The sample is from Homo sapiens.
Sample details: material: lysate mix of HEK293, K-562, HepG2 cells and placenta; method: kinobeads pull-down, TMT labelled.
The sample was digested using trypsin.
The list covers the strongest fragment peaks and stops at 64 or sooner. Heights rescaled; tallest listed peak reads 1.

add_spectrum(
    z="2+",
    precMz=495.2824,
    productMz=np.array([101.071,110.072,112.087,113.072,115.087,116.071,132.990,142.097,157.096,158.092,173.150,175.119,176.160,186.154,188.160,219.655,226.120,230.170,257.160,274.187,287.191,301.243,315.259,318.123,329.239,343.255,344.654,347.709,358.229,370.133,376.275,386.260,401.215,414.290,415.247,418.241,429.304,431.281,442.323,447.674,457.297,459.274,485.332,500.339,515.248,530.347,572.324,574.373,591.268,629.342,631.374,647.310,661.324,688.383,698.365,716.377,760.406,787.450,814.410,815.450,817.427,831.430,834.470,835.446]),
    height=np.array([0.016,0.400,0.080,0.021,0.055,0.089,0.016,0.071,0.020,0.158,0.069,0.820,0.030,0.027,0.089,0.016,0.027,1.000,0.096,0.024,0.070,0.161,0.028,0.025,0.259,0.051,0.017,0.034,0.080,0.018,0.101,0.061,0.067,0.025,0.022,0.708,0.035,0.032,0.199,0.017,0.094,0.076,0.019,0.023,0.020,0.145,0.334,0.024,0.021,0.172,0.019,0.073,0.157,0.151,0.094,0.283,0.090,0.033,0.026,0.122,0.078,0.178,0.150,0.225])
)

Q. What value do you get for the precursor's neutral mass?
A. 988.550 Da, where the mass equals 2 times (m/z − 1.00728).

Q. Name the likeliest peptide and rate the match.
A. [+229.1629]-VGADGSVR (confidence 99%)

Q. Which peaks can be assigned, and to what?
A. y1 = 175.119; y2 = 274.187; y4 = 418.241; y7 = 661.324; b1 = 329.239; b2 = 386.260; b3 = 457.297; b4 = 572.324; b5 = 629.342; b6 = 716.377; b7 = 815.450; y1-NH3 = 158.092; y2-NH3 = 257.160; y4-NH3 = 401.215; b6-H2O = 698.365; a1 = 301.243; a3 = 429.304; a6 = 688.383; a7 = 787.450; imm R-NH3 = 112.087; intact tag = 230.170

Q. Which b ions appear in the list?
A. b1, b2, b3, b4, b5, b6 and b7.

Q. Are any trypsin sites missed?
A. No missed sites.

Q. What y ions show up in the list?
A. y1, y2, y4 and y7.

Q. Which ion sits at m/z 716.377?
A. You are looking at b6 at m/z 716.377, which corresponds to the first 6 residues (VGADGS), charge 1+.